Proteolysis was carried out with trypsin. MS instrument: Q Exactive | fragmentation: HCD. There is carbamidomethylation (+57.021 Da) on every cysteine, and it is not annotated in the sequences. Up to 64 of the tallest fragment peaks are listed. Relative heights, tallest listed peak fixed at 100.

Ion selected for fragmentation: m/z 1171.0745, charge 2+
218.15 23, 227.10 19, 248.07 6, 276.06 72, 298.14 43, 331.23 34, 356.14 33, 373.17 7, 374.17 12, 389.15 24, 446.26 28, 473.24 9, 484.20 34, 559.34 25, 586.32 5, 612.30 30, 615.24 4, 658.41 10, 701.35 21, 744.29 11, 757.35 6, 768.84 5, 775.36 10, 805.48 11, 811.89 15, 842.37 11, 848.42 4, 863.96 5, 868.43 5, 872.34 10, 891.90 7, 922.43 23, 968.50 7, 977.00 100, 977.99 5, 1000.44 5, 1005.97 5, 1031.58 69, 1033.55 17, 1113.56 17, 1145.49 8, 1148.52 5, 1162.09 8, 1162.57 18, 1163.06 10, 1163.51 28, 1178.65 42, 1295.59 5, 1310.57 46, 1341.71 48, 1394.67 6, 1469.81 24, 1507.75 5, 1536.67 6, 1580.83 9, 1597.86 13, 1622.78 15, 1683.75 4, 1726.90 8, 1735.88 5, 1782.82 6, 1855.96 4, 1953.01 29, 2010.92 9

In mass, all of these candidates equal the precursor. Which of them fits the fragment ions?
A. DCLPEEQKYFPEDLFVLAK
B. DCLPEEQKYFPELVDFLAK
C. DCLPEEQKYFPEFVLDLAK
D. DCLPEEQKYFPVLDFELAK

The answer is DCLPEEQKYFPEFVLDLAK, option C. Matched ions (b and y): 27 for A, 27 for B, 34 for C and 24 for D.

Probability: 0.99
Ions assigned:
977.00  y16++
276.06  b2
1031.58  y9
1341.71  y11
1310.57  b10
1178.65  y10
331.23  y3
484.20  internal PEEQ
356.14  internal PEE
612.30  internal PEEQK
1953.01  y16
446.26  y4
1163.51  b9
559.34  y5
1469.81  y12
389.15  b3
218.15  y2
701.35  internal PEFVLD
227.10  internal PE
1162.57  prec-NH3++
1033.55  y17++
1113.56  y18++
1597.86  y13
374.17  internal FPE
805.48  y7
744.29  b6
842.37  b13++
658.41  y6
872.34  b7
775.36  internal PEEQKY
2010.92  b16
473.24  internal PEFV
1580.83  y13-NH3
1145.49  b9-H2O
1726.90  y14
891.90  b14++
968.50  y16-NH3++
248.07  a2
1536.67  b12
1782.82  b14
863.96  y14++
768.84  b12++
1005.97  b16++
586.32  internal PEFVL
1000.44  b8
1855.96  y15
1683.75  b13
615.24  b5